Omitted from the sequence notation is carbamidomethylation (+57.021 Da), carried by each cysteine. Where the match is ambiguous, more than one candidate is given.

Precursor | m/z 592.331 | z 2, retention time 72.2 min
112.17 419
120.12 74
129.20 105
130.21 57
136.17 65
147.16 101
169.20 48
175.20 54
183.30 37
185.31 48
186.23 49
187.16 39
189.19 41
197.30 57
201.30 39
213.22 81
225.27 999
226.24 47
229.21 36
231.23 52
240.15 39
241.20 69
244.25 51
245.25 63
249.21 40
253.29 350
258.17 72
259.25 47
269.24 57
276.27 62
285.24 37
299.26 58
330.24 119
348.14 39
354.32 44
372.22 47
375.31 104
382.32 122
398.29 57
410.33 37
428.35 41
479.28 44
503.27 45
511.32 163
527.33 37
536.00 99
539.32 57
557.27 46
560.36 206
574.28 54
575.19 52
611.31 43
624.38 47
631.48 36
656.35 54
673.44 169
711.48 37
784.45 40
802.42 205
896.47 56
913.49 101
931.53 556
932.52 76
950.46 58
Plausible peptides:
#1 [+26.0157]-LLEELGQVEK, probability 80%
Peak assignments: a1 (112.17), y1-18 (129.20), y1 (147.16), a2 (225.27), b2 (253.29), y2-18 (258.17), y2 (276.27), a3 (354.32), y3 (375.31), b3 (382.32), y4 (503.27), b4 (511.32), y5 (560.36), b5 (624.38), y6 (673.44), y7-18 (784.45), y7 (802.42), y8-18 (913.49), y8 (931.53), y8 isotope (932.52)

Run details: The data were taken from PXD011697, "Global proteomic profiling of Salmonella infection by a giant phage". In terms of species, the sample is from Salmonella phage SPN3US. Recorded for this sample: material: cells; medium: M9CA medium with glucose. The peptides result from digestion with trypsin. MS/MS acquired on Orbitrap Fusion Lumos. Fragment tolerance: 0.5 m/z.